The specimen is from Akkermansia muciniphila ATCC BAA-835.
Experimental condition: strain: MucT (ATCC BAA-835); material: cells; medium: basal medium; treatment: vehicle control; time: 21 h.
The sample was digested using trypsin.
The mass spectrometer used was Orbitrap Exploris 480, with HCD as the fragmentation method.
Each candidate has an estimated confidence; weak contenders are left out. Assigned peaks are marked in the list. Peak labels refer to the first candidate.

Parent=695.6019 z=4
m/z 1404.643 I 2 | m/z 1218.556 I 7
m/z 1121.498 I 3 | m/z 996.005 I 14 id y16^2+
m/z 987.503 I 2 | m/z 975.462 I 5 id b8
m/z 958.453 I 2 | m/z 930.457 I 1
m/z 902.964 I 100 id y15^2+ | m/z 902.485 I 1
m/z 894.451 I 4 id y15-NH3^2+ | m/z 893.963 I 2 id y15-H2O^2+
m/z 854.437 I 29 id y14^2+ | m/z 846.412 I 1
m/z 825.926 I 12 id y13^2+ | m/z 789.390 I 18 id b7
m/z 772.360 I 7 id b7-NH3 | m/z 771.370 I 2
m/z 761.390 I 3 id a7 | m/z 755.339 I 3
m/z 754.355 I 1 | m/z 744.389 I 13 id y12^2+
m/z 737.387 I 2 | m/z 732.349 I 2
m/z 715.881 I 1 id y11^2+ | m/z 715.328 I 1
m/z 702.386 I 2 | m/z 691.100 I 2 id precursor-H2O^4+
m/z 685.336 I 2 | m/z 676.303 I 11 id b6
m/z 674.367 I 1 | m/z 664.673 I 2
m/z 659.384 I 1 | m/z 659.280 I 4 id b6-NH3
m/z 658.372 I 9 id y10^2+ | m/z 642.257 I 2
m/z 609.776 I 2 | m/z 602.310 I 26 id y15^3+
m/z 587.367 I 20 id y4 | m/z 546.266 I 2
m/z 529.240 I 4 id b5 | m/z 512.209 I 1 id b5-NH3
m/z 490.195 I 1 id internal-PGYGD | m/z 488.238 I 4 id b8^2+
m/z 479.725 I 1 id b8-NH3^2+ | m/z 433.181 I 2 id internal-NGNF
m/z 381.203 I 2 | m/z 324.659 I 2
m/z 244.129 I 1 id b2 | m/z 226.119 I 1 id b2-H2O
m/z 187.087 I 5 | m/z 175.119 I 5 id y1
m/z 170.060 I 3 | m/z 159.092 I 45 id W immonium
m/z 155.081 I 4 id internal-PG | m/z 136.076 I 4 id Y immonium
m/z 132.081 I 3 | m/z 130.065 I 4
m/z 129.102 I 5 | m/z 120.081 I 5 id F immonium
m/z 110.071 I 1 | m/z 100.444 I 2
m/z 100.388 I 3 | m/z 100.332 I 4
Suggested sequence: DKNGNFIWPGYGDNMRVLDWILR (confidence 98%)
Modified residues: none
Calculated mass: 2778.3700 Da
Share of listed intensity explained: 82%
Backbone bonds with an ion: 12 of 22
Protein: Phosphoenolpyruvate carboxykinase [GTP] (pckG, B2URF0)
Taxon: Akkermansia muciniphila
Observed mass: 2778.378 Da
Order taken from the database: D1-K2, N3-N5, N14-D19, W20-L22